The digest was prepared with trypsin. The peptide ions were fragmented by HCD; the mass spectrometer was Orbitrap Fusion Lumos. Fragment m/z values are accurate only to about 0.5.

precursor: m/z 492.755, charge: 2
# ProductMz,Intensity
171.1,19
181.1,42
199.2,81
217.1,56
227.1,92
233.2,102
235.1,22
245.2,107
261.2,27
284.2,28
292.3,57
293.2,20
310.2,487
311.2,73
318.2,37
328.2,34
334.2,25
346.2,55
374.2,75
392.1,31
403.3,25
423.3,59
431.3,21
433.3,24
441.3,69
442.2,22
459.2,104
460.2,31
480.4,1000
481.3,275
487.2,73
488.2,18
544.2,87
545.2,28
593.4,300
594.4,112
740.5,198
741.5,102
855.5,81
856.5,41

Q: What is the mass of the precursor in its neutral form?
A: 983.495 Da = 2 × (m/z − 1.00728).

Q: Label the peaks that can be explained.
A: 310.2 y2, 423.3 y3, 480.4 y4, 593.4 y5, 740.5 y6, 855.5 y7, 245.2 b2, 392.1 b3, 292.3 y2-H2O, 227.1 b2-H2O, 374.2 b3-H2O, 487.2 b4-H2O, 544.2 b5-H2O, 217.1 a2, 481.3 y4 13C, 545.2 b5-H2O 13C, 594.4 y5 13C, 741.5 y6 13C, 856.5 y7 13C

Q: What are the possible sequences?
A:
1) EDFIGIYK [firm]

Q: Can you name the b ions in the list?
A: b2 and b3.

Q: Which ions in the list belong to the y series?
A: y2, y3, y4, y5, y6 and y7.

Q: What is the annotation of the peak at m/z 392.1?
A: Ion: b3. m/z: 392.1. Corresponds to the first 3 residues (EDF), charge 1+.

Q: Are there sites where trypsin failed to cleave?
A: The peptide contains none.